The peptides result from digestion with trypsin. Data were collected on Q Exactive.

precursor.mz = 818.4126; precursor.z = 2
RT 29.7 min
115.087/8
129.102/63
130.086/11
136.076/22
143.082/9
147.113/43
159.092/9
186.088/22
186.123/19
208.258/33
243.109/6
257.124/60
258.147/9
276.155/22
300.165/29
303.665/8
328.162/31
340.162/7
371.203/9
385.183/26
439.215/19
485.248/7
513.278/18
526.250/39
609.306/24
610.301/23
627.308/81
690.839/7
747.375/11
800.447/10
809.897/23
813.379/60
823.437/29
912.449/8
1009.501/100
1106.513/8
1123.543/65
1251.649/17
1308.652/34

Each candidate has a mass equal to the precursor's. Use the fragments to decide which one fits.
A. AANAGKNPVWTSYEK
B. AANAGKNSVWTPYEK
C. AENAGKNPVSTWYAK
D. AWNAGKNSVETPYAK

Answer: A (AANAGKNPVWTSYEK).

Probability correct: 99%
Identified fragments: y8 (1009.501); y5 (627.308); y9 (1123.543); y1-H2O (129.102); y6 (813.379); b3 (257.124); y1 (147.113); y4 (526.250); y11 (1308.652); b4 (328.162); a4 (300.165); b9 (823.437); b5 (385.183); b7-H2O (609.306); parent-NH3++ (809.897); b7-NH3 (610.301); y2 (276.155); internal-AN (186.088); imm Y (136.076); internal-GK (186.123); y3 (439.215); b6 (513.278); y10 (1251.649); y13++ (747.375); y1-NH3 (130.086); b2 (143.082); imm W (159.092); y2-H2O (258.147); internal-NAGK (371.203); a2 (115.087); y9-NH3 (1106.513); y7 (912.449); internal-NAG (243.109)